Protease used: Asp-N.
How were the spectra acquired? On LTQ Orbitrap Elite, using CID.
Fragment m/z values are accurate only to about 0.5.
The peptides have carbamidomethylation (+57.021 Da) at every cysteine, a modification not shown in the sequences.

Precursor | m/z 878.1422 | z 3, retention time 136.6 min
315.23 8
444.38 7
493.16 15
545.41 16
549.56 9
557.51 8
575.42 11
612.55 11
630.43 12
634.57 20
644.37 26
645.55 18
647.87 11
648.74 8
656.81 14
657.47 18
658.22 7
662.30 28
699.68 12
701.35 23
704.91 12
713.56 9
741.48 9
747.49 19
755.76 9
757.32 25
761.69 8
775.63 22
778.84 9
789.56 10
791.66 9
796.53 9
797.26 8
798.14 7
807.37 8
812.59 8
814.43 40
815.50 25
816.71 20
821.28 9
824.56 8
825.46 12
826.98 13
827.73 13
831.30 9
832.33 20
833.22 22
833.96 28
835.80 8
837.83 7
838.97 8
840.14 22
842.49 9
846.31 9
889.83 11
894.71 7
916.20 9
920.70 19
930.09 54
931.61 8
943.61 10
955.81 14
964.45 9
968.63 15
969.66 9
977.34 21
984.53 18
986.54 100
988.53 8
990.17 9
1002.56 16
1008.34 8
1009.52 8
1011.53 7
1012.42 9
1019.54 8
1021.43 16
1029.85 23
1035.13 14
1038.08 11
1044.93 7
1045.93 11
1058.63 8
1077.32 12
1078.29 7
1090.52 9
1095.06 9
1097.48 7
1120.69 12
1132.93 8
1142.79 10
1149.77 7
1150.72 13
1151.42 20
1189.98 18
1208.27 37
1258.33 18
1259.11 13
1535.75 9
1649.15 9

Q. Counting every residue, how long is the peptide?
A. 25 residues in total.

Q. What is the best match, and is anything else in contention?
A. DDKSIAAIGILNTLSTMILSLENTV
Match confidence: secure, 99%
Also possible: -

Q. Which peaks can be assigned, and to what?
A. y5 at 575.42, y6 at 662.30, y9 at 1019.54, y10 at 1120.69, y14 at 1535.75, b6 at 630.43, b7 at 701.35, b8 at 814.43, b10 at 984.53, b11 at 1097.48, b11^2 at 549.56, b13^2 at 656.81, b14^2 at 713.56, b16^2 at 807.37, b19^2 at 986.54, b20^2 at 1029.85, b22^2 at 1150.72, b24^2 at 1258.33, y6-H2O at 644.37, y9-NH3 at 1002.56, b13-H2O^2 at 647.87, b18-H2O^2 at 920.70, b15^2 or y7-H2O at 757.32, b8+i at 815.50

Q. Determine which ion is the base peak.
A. The annotation at m/z 986.54 is b19^2, which stands for the first 19 residues (DDKSIAAIGILNTLSTMIL), charge 2+.

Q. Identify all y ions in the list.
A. y5, y6, y9, y10 and y14.